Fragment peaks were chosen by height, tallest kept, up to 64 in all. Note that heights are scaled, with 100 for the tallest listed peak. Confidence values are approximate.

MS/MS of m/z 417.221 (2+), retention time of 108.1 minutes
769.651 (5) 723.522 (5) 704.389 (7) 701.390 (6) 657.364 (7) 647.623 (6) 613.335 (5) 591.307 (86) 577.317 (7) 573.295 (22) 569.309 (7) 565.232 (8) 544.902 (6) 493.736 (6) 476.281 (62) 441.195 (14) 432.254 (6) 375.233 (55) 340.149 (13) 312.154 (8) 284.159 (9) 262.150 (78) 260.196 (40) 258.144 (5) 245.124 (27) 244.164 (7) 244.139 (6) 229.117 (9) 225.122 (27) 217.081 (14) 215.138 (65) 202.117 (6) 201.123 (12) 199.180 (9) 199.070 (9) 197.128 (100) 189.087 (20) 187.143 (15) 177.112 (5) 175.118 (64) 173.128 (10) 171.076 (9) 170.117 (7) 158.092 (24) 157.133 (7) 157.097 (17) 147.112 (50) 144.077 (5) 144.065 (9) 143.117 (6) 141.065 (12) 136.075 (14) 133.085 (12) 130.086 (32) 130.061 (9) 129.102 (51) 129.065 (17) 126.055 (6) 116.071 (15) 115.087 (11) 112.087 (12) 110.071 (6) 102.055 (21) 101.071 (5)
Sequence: ELDTLSR
Confidence: 99%
Explained intensity: 53%
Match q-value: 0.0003
Measured neutral mass: 832.427 Da
Explained peaks:
591.307  y5
262.150  y2
215.138  a2
175.118  y1
476.281  y4
375.233  y3
225.122  b2-H2O
245.124  y2-NH3
158.092  y1-NH3
573.295  y5-H2O
102.055  a1
189.087  internal DT-CO
441.195  b4-H2O
217.081  internal DT
340.149  b3-H2O
112.087  imm R-NH3
201.123  internal LS
173.128  internal LS-CO
229.117  internal LD
199.070  internal DT-H2O
704.389  y6
244.139  y2-H2O

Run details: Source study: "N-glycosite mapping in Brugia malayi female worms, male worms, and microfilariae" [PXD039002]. The sample was prepared from Brugia malayi. Experimental condition: material: whole worms; time: adult male; treatment: PNGase F deglycosylation in 18O water; extract: total tryptic peptides (no enrichment). Enzyme used for proteolysis: trypsin. Mass spectrometer: Q Exactive.